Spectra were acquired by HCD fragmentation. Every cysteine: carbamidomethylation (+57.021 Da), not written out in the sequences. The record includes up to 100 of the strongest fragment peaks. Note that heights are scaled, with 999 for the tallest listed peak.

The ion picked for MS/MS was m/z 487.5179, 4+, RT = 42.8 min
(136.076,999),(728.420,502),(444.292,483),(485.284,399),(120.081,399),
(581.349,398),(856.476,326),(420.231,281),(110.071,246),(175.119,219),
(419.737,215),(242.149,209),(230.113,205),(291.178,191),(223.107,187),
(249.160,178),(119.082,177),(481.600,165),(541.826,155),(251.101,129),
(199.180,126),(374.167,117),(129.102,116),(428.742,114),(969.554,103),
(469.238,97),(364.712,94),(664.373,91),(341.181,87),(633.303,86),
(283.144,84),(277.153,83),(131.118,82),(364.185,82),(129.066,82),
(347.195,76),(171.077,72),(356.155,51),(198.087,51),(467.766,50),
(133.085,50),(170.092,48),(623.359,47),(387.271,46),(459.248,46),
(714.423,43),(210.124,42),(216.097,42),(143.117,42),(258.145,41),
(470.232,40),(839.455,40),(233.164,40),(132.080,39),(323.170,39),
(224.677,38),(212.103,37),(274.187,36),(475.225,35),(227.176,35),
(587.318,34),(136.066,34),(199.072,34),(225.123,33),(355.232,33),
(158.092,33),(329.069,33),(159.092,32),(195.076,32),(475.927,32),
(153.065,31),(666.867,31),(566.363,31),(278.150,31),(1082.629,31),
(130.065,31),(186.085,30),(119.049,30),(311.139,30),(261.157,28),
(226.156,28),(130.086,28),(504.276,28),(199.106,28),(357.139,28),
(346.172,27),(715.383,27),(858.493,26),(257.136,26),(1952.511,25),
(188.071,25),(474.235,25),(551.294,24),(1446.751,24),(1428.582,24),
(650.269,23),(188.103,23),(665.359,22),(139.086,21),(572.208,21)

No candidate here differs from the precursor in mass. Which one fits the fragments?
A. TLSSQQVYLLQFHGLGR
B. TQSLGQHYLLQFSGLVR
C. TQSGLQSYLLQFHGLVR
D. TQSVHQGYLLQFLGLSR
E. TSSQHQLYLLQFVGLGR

Choice C (TQSGLQSYLLQFHGLVR). How many b and y ions does each candidate match? 1 for A, 6 for B, 17 for C, 2 for D and 2 for E.

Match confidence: 0.99
Interpreted peaks: 110.071 is imm H | 120.081 is imm F | 136.076 is imm Y | 158.092 is y1-NH3 | 175.119 is y1 | 188.103 is int(QS-CO) | 198.087 is int(QS-H2O) | 199.180 is int(LL-CO) | 212.103 is b2-H2O | 216.097 is int(QS) | 223.107 is int(SY-CO) | 227.176 is int(LL) | 230.113 is b2 | 242.149 is int(LQ) | 249.160 is int(YL-CO) | 251.101 is int(SY) | 258.145 is int(SGL) | 274.187 is y2 | 277.153 is int(YL) | 291.178 is y5 2+ | 346.172 is a4 | 355.232 is int(LLQ) | 356.155 is b4-H2O | 357.139 is b4-NH3 | 364.185 is int(SYL) | 364.712 is y6 2+ | 374.167 is b4 | 387.271 is y3 | 420.231 is y7-NH3 2+ | 428.742 is y7 2+ | 444.292 is y4 | 469.238 is b5-H2O | 485.284 is y8 2+ | 541.826 is y9 2+ | 581.349 is y5 | 623.359 is y10 2+ | 666.867 is y11 2+ | 728.420 is y6 | 839.455 is y7-NH3 | 856.476 is y7 | 969.554 is y8